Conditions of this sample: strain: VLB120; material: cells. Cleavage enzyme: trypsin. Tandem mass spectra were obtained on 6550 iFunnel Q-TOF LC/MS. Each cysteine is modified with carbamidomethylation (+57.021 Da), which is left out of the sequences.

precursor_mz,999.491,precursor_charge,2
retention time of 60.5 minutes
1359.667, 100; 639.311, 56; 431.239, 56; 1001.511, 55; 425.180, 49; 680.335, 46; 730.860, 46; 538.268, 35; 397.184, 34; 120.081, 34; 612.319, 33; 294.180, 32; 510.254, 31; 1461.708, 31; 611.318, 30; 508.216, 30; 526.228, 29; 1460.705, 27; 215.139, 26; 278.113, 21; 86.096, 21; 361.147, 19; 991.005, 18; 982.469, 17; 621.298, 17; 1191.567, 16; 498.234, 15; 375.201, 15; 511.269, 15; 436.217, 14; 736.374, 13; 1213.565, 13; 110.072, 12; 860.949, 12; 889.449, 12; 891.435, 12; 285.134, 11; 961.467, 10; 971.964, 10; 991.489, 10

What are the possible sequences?
  GYGFITPAGGGDDLFVHFK (confidence 99%)

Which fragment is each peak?
  86.096 imm. L/I
  110.072 imm. H
  120.081 imm. F
  215.139 int. IT
  278.113 b3+
  285.134 int. HF
  294.180 y2+
  397.184 a4+
  425.180 b4+
  431.239 y3+
  538.268 b5+
  611.318 a6+
  621.298 b6-H2O+
  639.311 b6+
  680.335 y13++
  730.860 y14++
  889.449 y17++
  1191.567 y11+
  1359.667 y13+
  1460.705 y14+
  1461.708 y14+ isotope

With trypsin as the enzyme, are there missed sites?
None.